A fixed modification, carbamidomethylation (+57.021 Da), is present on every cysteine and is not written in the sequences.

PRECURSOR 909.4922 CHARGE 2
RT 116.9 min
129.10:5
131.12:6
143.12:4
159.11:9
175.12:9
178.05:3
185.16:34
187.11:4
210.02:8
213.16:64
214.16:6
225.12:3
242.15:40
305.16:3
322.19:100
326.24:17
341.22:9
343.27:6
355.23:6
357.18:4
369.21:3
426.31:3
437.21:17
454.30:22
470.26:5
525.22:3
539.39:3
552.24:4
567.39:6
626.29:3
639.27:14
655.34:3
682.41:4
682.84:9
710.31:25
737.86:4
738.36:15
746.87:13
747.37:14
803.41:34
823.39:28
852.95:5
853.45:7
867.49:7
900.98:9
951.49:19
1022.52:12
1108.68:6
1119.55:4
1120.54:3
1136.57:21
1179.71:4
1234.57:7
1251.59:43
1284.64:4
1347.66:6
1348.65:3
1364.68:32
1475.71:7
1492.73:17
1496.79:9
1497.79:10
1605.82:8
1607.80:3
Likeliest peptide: not identified

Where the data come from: The study's record names Homo sapiens and Mus musculus. The sample was digested using trypsin. Mass spectrometer: Q Exactive.